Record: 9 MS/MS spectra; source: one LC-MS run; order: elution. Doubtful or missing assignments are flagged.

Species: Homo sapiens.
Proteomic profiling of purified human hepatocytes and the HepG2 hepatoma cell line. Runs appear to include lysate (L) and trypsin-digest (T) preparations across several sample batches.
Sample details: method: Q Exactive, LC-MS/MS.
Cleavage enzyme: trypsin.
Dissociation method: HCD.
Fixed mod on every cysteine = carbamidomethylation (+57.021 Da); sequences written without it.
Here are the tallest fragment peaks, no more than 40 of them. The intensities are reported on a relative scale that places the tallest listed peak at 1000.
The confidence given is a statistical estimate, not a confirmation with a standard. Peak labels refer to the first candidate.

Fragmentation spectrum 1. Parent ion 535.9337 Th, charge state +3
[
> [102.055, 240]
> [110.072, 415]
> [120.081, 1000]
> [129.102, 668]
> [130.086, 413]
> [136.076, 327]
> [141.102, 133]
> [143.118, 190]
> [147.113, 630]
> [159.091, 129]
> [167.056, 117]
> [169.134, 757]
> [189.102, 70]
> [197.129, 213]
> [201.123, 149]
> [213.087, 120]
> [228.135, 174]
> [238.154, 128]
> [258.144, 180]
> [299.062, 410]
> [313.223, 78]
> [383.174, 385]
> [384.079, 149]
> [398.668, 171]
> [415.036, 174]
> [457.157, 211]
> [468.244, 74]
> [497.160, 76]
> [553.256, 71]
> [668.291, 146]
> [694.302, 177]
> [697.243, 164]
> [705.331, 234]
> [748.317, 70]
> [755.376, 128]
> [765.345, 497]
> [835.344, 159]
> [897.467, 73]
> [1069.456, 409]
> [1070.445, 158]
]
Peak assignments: E immonium 102.055, H immonium 110.072, y1-H2O+ 129.102, y1-NH3+ 130.086, y1+ 147.113, a2+ 169.134, b2+ 197.129, GIG internal 228.135, y13++ 705.331, y6+ 748.317, y7+ 835.344, y9+ 1069.456
Top candidate: PVGIGLPHSEN[Deamidated]NQDK
Reliability: 0.35
Could also be: PVGIGLPHSENN[Deamidated]QDK (0.35); PVGIGLPHSENNQ[Deamidated]DK (0.20)
The fragments leave the site open.

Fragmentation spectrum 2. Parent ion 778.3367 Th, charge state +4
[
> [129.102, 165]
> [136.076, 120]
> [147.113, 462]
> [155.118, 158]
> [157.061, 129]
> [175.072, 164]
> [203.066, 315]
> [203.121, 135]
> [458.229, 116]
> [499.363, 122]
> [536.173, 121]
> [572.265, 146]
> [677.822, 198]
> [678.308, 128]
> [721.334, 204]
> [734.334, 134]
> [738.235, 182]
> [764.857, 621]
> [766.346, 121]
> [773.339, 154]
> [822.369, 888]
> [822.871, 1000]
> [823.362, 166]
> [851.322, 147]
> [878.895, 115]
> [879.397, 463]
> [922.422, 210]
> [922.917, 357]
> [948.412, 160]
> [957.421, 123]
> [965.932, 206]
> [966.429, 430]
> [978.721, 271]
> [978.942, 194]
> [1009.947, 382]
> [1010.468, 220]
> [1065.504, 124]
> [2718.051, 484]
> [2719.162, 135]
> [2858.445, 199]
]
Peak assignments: y1-H2O+ 129.102, y1+ 147.113, a2+ 175.072, b2+ 203.066, y4+ 458.229, y12++ 677.822, y13++ 721.334, b6+ 738.235, y14++ 764.857, y15++ 822.369, y15++ 13C 822.871, b7+ 851.322, y16++ 878.895, y17++ 922.422, y17++ 13C 922.917, y18-NH3++ 957.421, y18++ 965.932, y18++ 13C 966.429
Top candidate: SDSDM[Oxidation]WINQSSSLDSSTSSQEHLNHSSK
Reliability: 0.90
Could also be: -
Elemental formula: C124H192N38O54S
Calculated monoisotopic mass: 3109.3167 Da

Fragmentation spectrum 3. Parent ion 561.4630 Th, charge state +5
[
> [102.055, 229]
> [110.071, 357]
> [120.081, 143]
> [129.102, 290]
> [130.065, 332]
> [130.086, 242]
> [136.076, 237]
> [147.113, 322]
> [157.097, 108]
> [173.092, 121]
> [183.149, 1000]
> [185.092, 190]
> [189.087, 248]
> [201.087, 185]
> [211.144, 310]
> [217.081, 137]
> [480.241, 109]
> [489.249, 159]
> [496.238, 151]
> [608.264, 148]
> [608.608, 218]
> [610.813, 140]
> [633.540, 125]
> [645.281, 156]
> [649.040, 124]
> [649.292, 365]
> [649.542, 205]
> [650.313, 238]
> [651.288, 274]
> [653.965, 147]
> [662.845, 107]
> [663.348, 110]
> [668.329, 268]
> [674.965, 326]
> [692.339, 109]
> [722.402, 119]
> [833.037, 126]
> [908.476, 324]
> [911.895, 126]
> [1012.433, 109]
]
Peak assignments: E immonium 102.055, H immonium 110.071, y1-H2O+ 129.102, y1-NH3+ 130.086, y1+ 147.113, PS-CO internal 157.097, TA internal 173.092, a2+ 183.149, PS internal 185.092, SE-CO internal 189.087, AE internal 201.087, b2+ 211.144, SE internal 217.081, y16+++ 608.264, b7-H2O+ 650.313, y17+++ 651.288, b7+ 668.329, y18+++ 674.965, y16++ 911.895
Top candidate: PLPSEGSLAEADHTAHEEM[Oxidation]EAHTTVK
Reliability: 0.60
Could also be: other (0.40)

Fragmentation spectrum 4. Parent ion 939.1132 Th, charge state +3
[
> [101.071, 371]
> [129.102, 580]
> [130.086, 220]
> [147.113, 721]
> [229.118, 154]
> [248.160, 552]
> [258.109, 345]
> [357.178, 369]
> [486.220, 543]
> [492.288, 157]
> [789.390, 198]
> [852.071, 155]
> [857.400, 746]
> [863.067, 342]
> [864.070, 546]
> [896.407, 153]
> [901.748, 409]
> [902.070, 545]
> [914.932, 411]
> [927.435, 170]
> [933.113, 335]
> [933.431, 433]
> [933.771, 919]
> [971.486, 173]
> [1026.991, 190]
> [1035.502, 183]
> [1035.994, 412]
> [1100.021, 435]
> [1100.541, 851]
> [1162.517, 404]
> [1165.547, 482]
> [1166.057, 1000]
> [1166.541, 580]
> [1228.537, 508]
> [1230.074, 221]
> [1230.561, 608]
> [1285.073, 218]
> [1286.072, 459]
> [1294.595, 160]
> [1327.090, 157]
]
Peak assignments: Q immonium 101.071, y1-H2O+ 129.102, y1-NH3+ 130.086, y1+ 147.113, b2+ 229.118, y2+ 248.160, b3+ 357.178, b4+ 486.220, y4+ 492.288, y13++ 789.390, y21+++ 863.067, y15++ 914.932, parent-H2O+++ 933.113, parent-NH3+++ 933.431, parent-NH3+++ 13C 933.771, y16++ 971.486, y17-NH3++ 1026.991, y17++ 1035.502, y17++ 13C 1035.994, y18++ 1100.021, b19++ 1162.517, y19++ 1165.547, y19++ 13C 1166.057, y20++ 1230.074
Top candidate: LDQEMEQLNHHTTTRTQMEMLTK
Reliability: 0.99
Could also be: -
Elemental formula: C115H191N35O41S3
Calculated monoisotopic mass: 2814.3099 Da

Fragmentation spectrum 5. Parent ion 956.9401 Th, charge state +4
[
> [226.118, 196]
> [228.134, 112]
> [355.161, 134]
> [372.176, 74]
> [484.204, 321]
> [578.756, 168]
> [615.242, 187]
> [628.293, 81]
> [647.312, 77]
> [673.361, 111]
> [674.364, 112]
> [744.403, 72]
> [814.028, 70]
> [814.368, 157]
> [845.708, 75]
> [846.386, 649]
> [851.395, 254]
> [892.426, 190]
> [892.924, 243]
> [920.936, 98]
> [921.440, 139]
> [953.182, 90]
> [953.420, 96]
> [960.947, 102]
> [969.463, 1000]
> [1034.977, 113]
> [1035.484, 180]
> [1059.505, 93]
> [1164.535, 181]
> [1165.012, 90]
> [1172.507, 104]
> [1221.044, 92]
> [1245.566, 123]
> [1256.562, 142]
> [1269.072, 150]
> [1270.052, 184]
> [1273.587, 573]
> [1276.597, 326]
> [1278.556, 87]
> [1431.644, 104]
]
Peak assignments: PQ internal 226.118, LN internal 228.134, PQE internal 355.161, PQEE internal 484.204, b10-H2O++ 578.756, PQEEM internal 615.242, b11-H2O++ 628.293, y6+ 673.361, y7+ 744.403, b14++ 814.368, y24+++ 851.395, y17++ 892.426, y17++ 13C 892.924, y18++ 920.936, y18++ 13C 921.440, y19-NH3++ 960.947, y19++ 969.463, y20++ 1034.977, y20++ 13C 1035.484, y10+ 1059.505, b11-NH3+ 1256.562, b11+ 1273.587, y24++ 1276.597
Top candidate: QSQESRMPETVPQEEMPGPPLNSESGEEAPTGRDK
Reliability: 0.90
Could also be: -
Elemental formula: C156H250N46O62S2
Calculated monoisotopic mass: 3823.7265 Da

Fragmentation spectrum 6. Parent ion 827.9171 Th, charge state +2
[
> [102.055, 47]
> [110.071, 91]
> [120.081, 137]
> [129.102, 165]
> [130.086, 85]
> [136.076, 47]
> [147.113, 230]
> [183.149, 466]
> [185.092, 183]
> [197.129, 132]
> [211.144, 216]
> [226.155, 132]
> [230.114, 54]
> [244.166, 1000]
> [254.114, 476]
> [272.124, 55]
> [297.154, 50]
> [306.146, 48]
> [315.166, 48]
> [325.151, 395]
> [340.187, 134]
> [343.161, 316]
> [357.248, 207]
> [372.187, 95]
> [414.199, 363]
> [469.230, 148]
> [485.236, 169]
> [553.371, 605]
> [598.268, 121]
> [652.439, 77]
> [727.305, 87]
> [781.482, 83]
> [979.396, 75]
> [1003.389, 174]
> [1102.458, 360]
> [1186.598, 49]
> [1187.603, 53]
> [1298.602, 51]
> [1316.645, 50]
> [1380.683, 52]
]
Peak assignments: E immonium 102.055, y1-H2O+ 129.102, y1-NH3+ 130.086, y1+ 147.113, a2+ 183.149, VP internal 197.129, b2+ 211.144, y2-H2O+ 226.155, y2+ 244.166, b3+ 340.187, y3+ 357.248, b4+ 469.230, y5+ 553.371, b5+ 598.268, y6+ 652.439, y7+ 781.482, b8+ 1003.389, b9+ 1102.458, y10+ 1186.598, y10+ 13C 1187.603, y12-CH4SO+ 1380.683
Top candidate: PLEEEEM[Oxidation]EVPVLPK
Reliability: 0.99
Could also be: -
Elemental formula: C73H119N15O26S
Calculated monoisotopic mass: 1653.8171 Da

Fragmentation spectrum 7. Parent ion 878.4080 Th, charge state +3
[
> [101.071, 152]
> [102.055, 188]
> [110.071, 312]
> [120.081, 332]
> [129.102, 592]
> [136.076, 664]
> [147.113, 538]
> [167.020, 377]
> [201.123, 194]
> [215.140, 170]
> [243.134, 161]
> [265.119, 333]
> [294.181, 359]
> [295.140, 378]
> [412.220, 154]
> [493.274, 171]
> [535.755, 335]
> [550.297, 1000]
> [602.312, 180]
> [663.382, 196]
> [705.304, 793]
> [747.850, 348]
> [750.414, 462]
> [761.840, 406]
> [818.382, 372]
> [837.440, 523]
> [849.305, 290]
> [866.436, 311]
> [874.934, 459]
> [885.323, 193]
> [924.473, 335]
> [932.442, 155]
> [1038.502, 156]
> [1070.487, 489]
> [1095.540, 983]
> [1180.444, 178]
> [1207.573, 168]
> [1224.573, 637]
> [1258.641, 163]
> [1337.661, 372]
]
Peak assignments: Q immonium 101.071, a1+ 102.055, F immonium 120.081, y1-H2O+ 129.102, Y immonium 136.076, y1+ 147.113, TV internal 201.123, LE-CO internal 215.140, LE internal 243.134, a2+ 265.119, y2+ 294.181, y4+ 493.274, y5+ 550.297, y6+ 663.382, y7+ 750.414, y8+ 837.440, y18-NH3++ 866.436, y18++ 874.934, b8+ 885.323, y9+ 924.473, y10+ 1038.502, y11+ 1095.540, y12-NH3+ 1207.573, y12+ 1224.573, y13+ 1337.661
Top candidate: EYGSMDTTPGGTVLEGNSSSIGAQFK
Reliability: 0.99
Could also be: -
Elemental formula: C111H173N29O43S
Calculated monoisotopic mass: 2632.1963 Da

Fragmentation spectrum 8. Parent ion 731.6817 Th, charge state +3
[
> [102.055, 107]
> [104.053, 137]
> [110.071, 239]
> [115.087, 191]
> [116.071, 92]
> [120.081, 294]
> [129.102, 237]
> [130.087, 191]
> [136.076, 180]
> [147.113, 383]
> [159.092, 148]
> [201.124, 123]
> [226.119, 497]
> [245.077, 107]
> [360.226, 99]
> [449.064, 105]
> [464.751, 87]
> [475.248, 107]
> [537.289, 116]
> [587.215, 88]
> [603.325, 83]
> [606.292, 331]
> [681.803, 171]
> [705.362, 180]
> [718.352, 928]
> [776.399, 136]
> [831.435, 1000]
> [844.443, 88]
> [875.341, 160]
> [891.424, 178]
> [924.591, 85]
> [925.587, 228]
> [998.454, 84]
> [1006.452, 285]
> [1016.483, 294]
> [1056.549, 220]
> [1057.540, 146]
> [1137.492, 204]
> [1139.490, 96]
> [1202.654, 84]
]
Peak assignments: E immonium 102.055, M immonium 104.053, F immonium 120.081, y1-H2O+ 129.102, y1-NH3+ 130.087, y1+ 147.113, PQ internal 226.119, ED internal 245.077, y3+ 360.226, b8++ 464.751, y4+ 475.248, PQMDD internal 587.215, b5+ 603.325, y5+ 606.292, y12++ 681.803, y6+ 705.362, b6+ 718.352, y7+ 776.399, b7+ 831.435, y8+ 891.424, y9+ 1006.452, b9+ 1056.549, y10+ 1137.492
Top candidate: VFRAEDLPQMDDAVMDNVK
Reliability: 0.99
Could also be: -
Elemental formula: C93H149N25O32S2
Calculated monoisotopic mass: 2192.0242 Da

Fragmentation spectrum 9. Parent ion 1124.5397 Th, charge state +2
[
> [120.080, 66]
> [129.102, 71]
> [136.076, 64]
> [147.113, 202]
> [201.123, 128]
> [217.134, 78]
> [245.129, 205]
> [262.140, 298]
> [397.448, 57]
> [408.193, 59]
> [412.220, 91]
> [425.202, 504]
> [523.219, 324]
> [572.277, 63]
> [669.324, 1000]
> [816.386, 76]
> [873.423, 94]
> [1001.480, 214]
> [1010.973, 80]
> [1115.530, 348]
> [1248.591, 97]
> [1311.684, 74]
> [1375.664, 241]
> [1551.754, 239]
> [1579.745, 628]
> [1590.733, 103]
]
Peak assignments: F immonium 120.080, y1-H2O+ 129.102, Y immonium 136.076, y1+ 147.113, a2+ 201.123, FP-CO internal 217.134, FP internal 245.129, y2+ 262.140, PFY internal 408.193, y3+ 425.202, PFYD internal 523.219, y4+ 572.277, y5+ 669.324, y6+ 816.386, b9+ 873.423, y8+ 1001.480, parent-H2O++ 1115.530, b13+ 1375.664, a15+ 1551.754, b15+ 1579.745
Top candidate: EVSSATNALRSMQGFPFYDK
Reliability: 0.90
Could also be: -
Elemental formula: C99H150N26O32S
Calculated monoisotopic mass: 2247.0630 Da